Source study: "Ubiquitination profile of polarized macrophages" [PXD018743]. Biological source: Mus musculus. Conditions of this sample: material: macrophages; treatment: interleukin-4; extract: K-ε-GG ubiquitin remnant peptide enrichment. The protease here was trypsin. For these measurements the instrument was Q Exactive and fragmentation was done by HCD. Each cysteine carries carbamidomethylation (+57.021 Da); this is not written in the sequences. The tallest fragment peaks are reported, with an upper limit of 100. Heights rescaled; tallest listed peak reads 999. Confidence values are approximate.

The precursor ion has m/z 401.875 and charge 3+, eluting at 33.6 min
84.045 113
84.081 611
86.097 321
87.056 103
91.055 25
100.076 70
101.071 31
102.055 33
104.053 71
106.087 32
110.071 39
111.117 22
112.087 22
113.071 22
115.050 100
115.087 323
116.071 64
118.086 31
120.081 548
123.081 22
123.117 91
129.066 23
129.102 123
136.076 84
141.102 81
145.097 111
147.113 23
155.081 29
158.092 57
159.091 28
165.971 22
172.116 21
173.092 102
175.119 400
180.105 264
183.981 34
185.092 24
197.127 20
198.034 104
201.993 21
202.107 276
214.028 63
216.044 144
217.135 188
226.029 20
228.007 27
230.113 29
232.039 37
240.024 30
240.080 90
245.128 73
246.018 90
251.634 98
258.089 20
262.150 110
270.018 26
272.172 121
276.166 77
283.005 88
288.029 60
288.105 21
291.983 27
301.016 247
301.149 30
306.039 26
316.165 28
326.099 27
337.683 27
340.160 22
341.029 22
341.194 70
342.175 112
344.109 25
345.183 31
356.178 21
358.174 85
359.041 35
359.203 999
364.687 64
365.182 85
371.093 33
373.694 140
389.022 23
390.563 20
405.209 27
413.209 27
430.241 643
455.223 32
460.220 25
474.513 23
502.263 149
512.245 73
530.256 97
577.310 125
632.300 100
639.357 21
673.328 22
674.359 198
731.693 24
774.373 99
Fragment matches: y(1)+ +R = 175.12 | y(2)+ +S = 262.15 | y(3)+ +P = 359.20 | y(3)++ = 180.11 | y(4)+ +A = 430.24 | y(5)+ +F = 577.31 | y(6)+ +P = 674.36 | y(6)++ = 337.68 | b(2)+ +AT = 173.09 | b(4)+ +K(+114.04)D = 530.26 | b(6)+ +PF = 774.37 | y(1)-NH3+ = 158.09 | y(2)-NH3+ = 245.13 | y(3)-H2O+ = 341.19 | y(3)-NH3+ = 342.18 | y(4)-NH3+ = 413.21 | b(2)-H2O+ = 155.08 | b(4)-H2O+ = 512.25 | a(2)+ = 145.10 | a(4)+ = 502.26 | PS internal = 185.09 | PFA internal = 316.17 | K(+114.04)D internal = 358.17 | K(+114.04)DP internal = 455.22 | Imm-R-NH3 = 112.09 | Imm-F = 120.08
Peptide call: ATK(+114.04)DPFAPSR (almost certain)
PTMs: a diglycine remnant of ubiquitin on K3
Chemical formula: C52H82N16O17
Cleavages seen: 7 of 9
Organism: Mus musculus
Order not fixed by the main ion series: A1-T2, K3-D4